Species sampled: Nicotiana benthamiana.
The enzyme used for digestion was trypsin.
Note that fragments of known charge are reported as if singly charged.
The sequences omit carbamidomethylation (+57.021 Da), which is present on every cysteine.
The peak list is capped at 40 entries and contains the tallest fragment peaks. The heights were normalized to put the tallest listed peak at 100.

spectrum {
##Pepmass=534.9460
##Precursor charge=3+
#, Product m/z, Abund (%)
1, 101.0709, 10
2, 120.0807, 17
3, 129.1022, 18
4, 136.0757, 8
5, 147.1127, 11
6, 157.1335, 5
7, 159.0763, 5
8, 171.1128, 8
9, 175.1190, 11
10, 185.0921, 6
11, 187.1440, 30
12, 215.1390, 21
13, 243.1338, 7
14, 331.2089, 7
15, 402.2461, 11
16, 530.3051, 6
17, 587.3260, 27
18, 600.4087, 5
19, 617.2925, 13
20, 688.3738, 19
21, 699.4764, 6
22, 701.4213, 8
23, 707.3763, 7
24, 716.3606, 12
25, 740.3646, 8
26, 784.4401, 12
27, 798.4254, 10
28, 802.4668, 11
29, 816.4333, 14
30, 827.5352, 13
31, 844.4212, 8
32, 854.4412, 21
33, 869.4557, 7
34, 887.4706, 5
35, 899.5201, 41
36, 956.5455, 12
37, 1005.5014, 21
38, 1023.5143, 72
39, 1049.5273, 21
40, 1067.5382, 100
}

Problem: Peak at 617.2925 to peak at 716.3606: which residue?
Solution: The residue matching the gap of 99.0681 is valine (V), residue mass 99.0684.

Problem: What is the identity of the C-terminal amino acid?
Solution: Arginine (R).

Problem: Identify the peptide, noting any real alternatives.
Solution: DPGTVFVAGATGQAGVR (very high)

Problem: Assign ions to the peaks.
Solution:
ion	m/z
y1+	175.1190
y3+	331.2089
y4+	402.2461
y5+	530.3051
y6+	587.3260
y7+	688.3738
y9+	816.4333
y10+	887.4706
b6+	617.2925
b7+	716.3606
b9+	844.4212
y9-H2O+	798.4254
y10-H2O+	869.4557
a2+	185.0921
imm. Q	101.0709
imm. F	120.0807

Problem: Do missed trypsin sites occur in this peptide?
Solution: Count: 0.